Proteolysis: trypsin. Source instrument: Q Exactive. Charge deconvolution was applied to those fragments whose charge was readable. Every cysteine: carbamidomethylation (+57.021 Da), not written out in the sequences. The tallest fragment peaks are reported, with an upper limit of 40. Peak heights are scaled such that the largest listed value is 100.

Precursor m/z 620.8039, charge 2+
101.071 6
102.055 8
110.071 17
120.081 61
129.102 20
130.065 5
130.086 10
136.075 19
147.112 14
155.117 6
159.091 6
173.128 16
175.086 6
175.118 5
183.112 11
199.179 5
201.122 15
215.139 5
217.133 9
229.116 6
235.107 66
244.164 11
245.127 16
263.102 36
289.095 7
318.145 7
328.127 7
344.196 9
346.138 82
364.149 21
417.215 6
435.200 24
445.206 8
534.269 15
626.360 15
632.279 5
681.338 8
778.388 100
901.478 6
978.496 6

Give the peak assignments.
120.081 imm(F), 129.102 y1-H2O, 130.086 y1-NH3, 147.112 y1, 201.122 y2-NH3, 217.133 PF-CO internal, 235.107 a2, 245.127 PF internal, 263.102 b2, 289.095 CGA internal, 344.196 VPF internal, 346.138 b3-H2O, 364.149 b3, 435.200 y4, 445.206 b4-H2O, 534.269 y5, 632.279 PFVCGA internal, 681.338 y6, 778.388 y7, 978.496 y9

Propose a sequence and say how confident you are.
DFTVPFVCGAK (confident, 99%)

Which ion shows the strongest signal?
m/z 778.388 is labelled y7, which refers to the last 7 residues (PFVCGAK), charge 1+.

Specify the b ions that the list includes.
b2 and b3.